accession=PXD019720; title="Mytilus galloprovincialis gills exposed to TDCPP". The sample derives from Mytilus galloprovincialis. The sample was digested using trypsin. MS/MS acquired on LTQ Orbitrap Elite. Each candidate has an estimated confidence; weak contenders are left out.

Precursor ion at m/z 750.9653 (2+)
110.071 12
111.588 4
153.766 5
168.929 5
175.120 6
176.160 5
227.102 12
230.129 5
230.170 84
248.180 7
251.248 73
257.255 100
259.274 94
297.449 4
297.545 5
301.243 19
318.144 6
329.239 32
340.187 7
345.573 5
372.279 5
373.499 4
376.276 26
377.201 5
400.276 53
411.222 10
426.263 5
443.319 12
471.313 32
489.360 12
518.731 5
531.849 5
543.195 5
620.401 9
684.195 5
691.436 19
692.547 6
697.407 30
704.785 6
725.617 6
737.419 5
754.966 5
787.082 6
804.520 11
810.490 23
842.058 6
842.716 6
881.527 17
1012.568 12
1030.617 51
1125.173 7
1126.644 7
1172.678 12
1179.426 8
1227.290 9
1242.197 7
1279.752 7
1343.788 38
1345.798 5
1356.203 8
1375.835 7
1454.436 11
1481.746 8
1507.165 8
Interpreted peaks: 230.170 is intact tag, 301.243 is a1+, 329.239 is b1+, 340.187 is int. PEI, 372.279 is a2+, 376.276 is y1+, 400.276 is b2+, 411.222 is int. APEI, 443.319 is a3+, 471.313 is b3+, 489.360 is y2+, 620.401 is y3+, 691.436 is y4+, 697.407 is b5+, 804.520 is y5+, 810.490 is b6+, 881.527 is b7+, 1012.568 is b8+, 1030.617 is y7+
Best match: [TMT6plex]-VAAPEIAMIK[TMT6plex] (99%)
Modified residues: a TMT 6/10/11-plex tag on the N-terminus and a TMT 6/10/11-plex tag on K10 | Explained intensity: 45% | Backbone bonds with an ion: 8 of 9 | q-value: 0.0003 | Protein's organism: Mytilus galloprovincialis | Order not shown by the fragments: P4-E5